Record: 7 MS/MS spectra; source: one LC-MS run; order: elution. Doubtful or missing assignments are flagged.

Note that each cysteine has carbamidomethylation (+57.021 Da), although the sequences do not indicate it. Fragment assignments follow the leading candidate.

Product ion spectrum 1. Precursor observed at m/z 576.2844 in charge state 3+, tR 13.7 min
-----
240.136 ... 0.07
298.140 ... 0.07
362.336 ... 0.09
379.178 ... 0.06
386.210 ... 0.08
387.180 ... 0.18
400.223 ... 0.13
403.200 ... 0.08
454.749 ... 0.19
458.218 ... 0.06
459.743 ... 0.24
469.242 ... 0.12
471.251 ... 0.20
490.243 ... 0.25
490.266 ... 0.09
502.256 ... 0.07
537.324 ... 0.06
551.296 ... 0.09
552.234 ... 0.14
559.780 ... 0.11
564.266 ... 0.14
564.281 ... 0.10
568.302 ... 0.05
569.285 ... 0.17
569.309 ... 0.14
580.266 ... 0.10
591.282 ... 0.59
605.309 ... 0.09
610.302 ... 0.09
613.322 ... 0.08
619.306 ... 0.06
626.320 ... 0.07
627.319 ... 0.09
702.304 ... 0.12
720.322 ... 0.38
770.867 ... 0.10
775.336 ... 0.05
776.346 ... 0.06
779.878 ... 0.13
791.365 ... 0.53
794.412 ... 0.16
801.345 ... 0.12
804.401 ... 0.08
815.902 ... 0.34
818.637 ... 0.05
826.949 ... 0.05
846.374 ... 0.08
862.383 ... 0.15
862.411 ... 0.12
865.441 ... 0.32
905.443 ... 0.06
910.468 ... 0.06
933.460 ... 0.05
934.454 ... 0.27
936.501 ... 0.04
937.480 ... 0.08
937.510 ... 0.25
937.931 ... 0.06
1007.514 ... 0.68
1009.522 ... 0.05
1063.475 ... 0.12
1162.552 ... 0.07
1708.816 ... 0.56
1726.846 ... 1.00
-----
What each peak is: 403.200 = y4, 490.243 = y5, 591.282 = y6, 720.322 = y7, 791.365 = y8, 862.411 = y9, 580.266 = y12^2+, 779.878 = y16^2+, 240.136 = b3, 568.302 = b6, 794.412 = b8, 865.441 = b9, 1007.514 = b11, 619.306 = b13^2+, 702.304 = y7-18, 387.180 = y8-18^2+, 458.218 = y10-18^2+, 770.867 = y16-18^2+, 459.743 = b10-18^2+, 559.780 = b12-18^2+, 610.302 = b13-18^2+, 298.140 = int(APE)
Match: PAAEKAPEAAAETSNGGR (confidence 99%)
Share of listed intensity explained: 43%; Bond coverage: 10 of 17; Taxon: Flavobacterium johnsoniae

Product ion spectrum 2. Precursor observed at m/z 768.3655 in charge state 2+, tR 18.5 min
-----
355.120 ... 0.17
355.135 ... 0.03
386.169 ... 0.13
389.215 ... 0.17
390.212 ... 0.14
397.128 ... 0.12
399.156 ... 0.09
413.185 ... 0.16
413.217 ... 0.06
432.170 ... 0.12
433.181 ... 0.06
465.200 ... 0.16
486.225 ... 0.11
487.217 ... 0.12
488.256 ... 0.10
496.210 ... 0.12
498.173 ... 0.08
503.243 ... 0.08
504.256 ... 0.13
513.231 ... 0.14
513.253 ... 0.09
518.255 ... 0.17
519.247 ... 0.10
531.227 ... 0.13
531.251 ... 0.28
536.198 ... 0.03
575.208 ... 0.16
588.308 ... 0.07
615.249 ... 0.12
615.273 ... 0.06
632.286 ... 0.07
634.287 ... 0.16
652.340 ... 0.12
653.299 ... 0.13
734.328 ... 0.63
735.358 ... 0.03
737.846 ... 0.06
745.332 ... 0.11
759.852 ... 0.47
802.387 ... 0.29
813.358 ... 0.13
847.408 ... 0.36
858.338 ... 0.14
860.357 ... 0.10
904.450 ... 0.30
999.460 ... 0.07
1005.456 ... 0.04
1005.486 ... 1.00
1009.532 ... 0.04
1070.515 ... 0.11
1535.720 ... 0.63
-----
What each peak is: 389.215 = y3, 518.255 = y4, 734.328 = y6, 847.408 = y7, 904.450 = y8, 1005.486 = y9, 503.243 = y9^2+, 432.170 = b4, 531.251 = b5, 632.286 = b6, 802.387 = b8, 513.231 = b5-18, 615.273 = b6-17, 759.852 = precursor-17^2+, 1535.720 = precursor
Match: TTNDVTGISEEQNK (confidence 99%)
Share of listed intensity explained: 56%; Bond coverage: 7 of 13; Taxon: Flavobacterium johnsoniae

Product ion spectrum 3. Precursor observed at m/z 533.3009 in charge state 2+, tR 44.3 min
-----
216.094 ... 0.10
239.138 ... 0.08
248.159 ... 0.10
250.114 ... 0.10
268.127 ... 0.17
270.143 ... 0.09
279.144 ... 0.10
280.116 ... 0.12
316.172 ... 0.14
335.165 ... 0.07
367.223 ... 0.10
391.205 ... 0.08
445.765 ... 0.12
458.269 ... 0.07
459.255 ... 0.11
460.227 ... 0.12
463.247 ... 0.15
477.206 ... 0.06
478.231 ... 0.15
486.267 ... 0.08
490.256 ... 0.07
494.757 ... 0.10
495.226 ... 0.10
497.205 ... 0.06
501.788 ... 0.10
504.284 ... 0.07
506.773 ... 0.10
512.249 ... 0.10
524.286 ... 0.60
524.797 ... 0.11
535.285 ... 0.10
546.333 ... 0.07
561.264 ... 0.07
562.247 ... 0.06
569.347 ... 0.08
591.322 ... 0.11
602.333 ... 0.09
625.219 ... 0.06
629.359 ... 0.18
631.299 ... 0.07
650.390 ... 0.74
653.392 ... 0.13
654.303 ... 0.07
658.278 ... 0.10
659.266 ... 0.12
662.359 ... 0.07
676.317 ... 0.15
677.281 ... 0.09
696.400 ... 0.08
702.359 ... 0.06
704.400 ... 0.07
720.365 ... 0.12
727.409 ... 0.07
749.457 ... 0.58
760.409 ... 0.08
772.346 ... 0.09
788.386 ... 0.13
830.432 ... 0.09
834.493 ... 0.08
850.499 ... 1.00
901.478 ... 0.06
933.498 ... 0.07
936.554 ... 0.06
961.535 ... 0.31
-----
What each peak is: 650.390 = y5, 749.457 = y6, 850.499 = y7, 216.094 = b2, 512.249 = b5-18, 788.386 = b7-18, 901.478 = b8-18, 524.286 = precursor-18^2+, 524.797 = precursor-17^2+, 478.231 = int(TVNY), 504.284 = int(NYIL)
Match: NTTVNYILK (confidence 35%)

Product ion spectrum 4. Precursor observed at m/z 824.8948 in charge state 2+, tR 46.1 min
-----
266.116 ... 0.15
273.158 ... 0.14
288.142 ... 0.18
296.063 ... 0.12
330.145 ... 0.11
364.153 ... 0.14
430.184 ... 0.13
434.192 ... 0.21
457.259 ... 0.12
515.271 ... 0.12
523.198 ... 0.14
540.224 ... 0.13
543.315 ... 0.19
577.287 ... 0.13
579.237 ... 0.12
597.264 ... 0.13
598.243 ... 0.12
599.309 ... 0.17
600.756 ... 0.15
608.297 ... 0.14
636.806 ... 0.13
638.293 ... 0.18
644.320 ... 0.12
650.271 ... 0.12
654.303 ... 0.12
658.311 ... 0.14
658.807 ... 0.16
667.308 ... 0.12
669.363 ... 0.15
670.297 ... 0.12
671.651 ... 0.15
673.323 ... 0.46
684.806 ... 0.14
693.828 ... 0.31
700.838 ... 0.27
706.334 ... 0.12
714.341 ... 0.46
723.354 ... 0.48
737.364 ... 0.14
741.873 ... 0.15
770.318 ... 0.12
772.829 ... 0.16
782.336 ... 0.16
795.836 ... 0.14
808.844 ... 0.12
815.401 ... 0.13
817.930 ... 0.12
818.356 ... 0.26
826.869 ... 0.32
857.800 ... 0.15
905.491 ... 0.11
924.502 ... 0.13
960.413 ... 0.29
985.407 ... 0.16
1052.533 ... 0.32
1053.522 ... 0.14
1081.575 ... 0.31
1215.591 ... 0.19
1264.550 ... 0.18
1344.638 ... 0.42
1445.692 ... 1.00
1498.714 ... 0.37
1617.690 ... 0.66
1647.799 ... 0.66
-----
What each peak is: 434.192 = y4, 1264.550 = y11, 1052.533 = b10, 1215.591 = b11, 608.297 = b11^2+, 1344.638 = b12, 1445.692 = b13, 723.354 = b13^2+, 579.237 = y5-18, 669.363 = b7-18, 905.491 = b9-18, 599.309 = b11-18^2+, 714.341 = b13-18^2+, 1498.714 = b14-18
Match: GITINTSHVEYETAN (confidence 45%)

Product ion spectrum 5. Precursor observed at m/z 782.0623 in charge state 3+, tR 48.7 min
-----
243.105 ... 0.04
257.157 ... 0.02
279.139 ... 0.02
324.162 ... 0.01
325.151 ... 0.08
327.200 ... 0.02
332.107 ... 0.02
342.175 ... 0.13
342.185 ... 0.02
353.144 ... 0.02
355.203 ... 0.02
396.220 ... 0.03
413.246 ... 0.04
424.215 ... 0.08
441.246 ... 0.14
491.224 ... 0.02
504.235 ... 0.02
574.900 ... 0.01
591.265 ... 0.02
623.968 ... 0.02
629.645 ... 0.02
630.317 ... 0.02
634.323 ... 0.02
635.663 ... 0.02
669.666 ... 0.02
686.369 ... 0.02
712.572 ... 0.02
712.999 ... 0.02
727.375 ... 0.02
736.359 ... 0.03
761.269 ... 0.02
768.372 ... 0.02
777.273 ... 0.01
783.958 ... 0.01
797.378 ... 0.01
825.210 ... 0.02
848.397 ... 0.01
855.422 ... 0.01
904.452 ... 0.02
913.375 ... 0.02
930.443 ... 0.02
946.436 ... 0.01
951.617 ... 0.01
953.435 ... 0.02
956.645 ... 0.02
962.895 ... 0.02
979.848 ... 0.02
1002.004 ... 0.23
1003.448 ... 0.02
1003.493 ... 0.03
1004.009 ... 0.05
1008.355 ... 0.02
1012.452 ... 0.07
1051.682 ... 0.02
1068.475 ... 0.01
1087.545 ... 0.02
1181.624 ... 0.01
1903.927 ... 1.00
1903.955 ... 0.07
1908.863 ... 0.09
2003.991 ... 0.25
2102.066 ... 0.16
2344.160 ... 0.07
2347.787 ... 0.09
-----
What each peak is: 736.359 = y7, 768.372 = y15^2+, 1903.927 = y19, 1002.004 = y20^2+, 2102.066 = y21, 243.105 = b3, 342.175 = b4, 441.246 = b5, 324.162 = b4-18, 325.151 = b4-17, 424.215 = b5-17, 2344.160 = precursor
Match: GNAVVPLTGSRN(+0.98)GAQGQVFDGGNK (confidence 45%) / GNAVVPLTGSRNGAQGQ(+0.98)VFDGGNK (confidence 5%) / GNAVVPLTGSRNGAQ(+0.98)GQVFDGGNK (confidence 5%)
These differ only in where the modification sits.

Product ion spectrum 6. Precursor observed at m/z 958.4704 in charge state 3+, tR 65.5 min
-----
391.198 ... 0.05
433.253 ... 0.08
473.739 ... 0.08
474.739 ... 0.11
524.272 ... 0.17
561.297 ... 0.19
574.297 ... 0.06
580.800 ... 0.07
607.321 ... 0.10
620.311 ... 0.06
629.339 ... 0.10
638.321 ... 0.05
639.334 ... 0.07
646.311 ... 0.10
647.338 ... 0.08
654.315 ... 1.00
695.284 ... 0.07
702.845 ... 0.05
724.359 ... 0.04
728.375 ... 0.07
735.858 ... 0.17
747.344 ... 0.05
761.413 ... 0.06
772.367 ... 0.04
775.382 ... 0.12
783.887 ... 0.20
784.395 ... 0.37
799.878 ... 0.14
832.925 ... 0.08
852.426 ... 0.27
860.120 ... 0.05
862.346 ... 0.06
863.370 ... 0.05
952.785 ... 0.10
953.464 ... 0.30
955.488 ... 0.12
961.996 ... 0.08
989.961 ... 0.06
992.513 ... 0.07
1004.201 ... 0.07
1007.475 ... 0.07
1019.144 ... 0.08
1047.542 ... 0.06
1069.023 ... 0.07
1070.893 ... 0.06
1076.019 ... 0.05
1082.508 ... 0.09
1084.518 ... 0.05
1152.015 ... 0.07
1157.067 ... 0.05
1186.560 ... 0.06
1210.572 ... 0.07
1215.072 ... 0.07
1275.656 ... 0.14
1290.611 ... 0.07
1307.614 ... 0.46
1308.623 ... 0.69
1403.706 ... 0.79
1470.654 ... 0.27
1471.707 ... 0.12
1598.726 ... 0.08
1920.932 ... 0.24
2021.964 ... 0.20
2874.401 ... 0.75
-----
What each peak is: 561.297 = y5, 724.359 = y6, 852.426 = y7, 953.464 = y8, 1082.508 = y9, 1210.572 = y10, 1307.614 = y11, 654.315 = y11^2+, 735.858 = y12^2+, 1598.726 = y13, 799.878 = y13^2+, 433.253 = b3, 473.739 = b7^2+, 1047.542 = b8, 524.272 = b8^2+, 1275.656 = b10, 638.321 = b10^2+, 1403.706 = b11, 783.887 = b12^2+, 1920.932 = b15, 2021.964 = b16, 1157.067 = b18^2+, 1290.611 = y11-17, 775.382 = b12-17^2+, 952.785 = precursor-17^3+, 391.198 = int(VQY), 784.395 = b12^2+ isotope, 1308.623 = y11 isotope
Match: RLYAQQWTEVQYPQETQYDLTGR (confidence 99%)
Share of listed intensity explained: 64%; Bond coverage: 12 of 22; Taxon: Flavobacterium johnsoniae

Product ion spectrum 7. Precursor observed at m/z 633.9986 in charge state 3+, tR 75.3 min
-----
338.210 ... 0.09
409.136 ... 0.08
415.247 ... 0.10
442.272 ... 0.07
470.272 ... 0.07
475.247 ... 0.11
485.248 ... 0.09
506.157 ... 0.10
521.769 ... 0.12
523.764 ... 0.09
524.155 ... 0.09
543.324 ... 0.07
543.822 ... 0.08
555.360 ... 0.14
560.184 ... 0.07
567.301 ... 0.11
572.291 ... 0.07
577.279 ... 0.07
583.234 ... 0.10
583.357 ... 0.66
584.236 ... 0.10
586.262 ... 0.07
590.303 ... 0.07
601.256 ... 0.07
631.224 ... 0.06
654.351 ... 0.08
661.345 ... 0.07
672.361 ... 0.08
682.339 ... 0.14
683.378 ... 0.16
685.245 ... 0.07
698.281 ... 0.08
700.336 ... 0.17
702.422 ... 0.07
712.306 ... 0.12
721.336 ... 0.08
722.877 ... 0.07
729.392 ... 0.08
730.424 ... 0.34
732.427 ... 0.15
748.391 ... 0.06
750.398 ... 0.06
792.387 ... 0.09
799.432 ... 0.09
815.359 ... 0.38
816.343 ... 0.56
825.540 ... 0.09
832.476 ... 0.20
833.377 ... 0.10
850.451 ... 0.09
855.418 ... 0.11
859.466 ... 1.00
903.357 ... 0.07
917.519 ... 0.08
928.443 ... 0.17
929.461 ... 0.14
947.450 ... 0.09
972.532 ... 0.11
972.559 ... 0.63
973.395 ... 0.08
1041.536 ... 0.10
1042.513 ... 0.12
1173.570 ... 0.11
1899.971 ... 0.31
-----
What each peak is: 475.247 = y5, 700.336 = y7, 815.359 = y8, 928.443 = y9, 1041.536 = y10, 470.272 = b4, 583.357 = b5, 730.424 = b6, 859.466 = b7, 972.559 = b8, 543.324 = b9^2+, 577.279 = y11-17^2+, 555.360 = a5, 543.822 = b9^2+ isotope
Match: RALELFELIDE(-18.01)NEAAGK (confidence 50%) / RALELFELID(-18.01)ENEAAGK (confidence 20%) / RALELFELIDENE(-18.01)AAGK (confidence 15%)
These differ only in where the modification sits.
Taxon: Flavobacterium johnsoniae

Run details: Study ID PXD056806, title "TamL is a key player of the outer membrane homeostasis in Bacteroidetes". Origin (species): Flavobacterium johnsoniae. Conditions of this sample: medium: CYE medium. The protein sample was treated with trypsin for digestion. Source instrument: timsTOF Pro.